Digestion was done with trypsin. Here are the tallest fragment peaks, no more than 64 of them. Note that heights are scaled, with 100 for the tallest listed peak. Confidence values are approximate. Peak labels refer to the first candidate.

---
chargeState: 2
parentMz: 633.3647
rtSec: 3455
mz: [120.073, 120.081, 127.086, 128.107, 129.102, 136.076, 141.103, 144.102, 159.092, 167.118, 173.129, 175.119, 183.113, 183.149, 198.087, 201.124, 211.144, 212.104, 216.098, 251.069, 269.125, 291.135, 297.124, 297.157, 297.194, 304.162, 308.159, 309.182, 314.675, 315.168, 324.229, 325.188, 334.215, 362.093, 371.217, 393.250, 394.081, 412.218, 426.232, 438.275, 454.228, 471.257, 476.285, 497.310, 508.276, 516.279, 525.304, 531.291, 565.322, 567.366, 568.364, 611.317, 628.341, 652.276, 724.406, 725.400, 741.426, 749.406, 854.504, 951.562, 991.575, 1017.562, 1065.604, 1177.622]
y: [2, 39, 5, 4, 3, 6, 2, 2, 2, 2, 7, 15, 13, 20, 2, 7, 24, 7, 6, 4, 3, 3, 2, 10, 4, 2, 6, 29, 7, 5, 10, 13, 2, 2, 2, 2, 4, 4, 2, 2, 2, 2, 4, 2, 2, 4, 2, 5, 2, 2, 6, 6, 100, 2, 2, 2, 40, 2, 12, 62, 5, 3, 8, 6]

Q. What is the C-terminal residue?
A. Arginine, symbol R.

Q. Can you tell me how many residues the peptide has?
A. Peptide length = 12 residues.

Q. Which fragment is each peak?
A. 173.129 a2 | 175.119 y1 | 183.113 b2-H2O | 183.149 internal-PI-CO | 198.087 internal-TN-H2O | 201.124 b2 | 211.144 internal-PI | 212.104 internal-NP | 216.098 internal-TN | 297.157 b3-H2O | 304.162 y2 | 314.675 y6 2+ | 315.168 b3 | 324.229 internal-PIL | 325.188 internal-NPI | 371.217 y7 2+ | 412.218 b4 | 426.232 internal-TNPI | 438.275 internal-NPIL | 454.228 internal-PGGIE | 476.285 y9 2+ | 497.310 a5 | 508.276 b5-NH3 | 525.304 b5 | 531.291 y5 | 611.317 y6-NH3 | 628.341 y6 | 724.406 y7-NH3 | 741.426 y7 | 854.504 y8 | 951.562 y9 | 1065.604 y10

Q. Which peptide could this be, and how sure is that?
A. VTNPILPGGIER
Conf.: high

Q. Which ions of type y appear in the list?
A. y1, y2, y5, y6, y7, y8, y9 and y10.

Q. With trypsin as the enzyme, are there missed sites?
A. No site was missed.